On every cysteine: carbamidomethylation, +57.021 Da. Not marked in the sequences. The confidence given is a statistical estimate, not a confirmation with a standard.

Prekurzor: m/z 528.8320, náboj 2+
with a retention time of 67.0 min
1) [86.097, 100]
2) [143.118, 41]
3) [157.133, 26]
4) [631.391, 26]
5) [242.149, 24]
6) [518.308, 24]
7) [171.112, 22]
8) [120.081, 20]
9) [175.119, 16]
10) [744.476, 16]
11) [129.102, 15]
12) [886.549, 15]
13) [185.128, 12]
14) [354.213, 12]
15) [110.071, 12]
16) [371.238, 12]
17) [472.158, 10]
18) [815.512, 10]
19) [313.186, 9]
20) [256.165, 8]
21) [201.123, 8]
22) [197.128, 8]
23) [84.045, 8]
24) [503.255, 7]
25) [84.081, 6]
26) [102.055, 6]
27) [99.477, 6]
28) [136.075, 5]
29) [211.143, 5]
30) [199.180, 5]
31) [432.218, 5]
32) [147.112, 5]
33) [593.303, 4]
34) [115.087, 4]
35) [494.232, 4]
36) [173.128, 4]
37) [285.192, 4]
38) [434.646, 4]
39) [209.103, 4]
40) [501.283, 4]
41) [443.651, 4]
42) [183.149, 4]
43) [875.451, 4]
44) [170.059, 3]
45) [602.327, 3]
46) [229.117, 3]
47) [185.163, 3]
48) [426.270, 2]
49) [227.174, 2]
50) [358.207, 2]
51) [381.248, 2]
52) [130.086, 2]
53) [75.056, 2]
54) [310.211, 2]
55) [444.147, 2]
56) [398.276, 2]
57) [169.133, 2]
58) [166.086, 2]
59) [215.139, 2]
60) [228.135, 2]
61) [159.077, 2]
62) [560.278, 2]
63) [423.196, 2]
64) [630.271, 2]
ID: GIAALIFPVR - 50%; or GIAALLFPVR - 50%
Measured neutral mass: 1055.649 Da
Peak assignments (best match):
86.10	immonium L/I
120.08	immonium F
143.12	a2
157.13	internal IA-28
169.13	internal PV-28
171.11	b2
175.12	y1
185.13	internal IA
197.13	internal PV
199.18	internal LI-28
227.17	internal LI
242.15	b3
256.17	internal IAA
285.19	a4
313.19	b4
354.21	y3-17
371.24	y3
398.28	a5
426.27	b5
501.28	y4-17
518.31	y4
631.39	y5
744.48	y6
815.51	y7
886.55	y8

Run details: Material from Phaeodactylum tricornutum was analysed. Experimental condition: material: cells. Cleavage enzyme: trypsin. Measurements were performed with Q Exactive Plus as the instrument.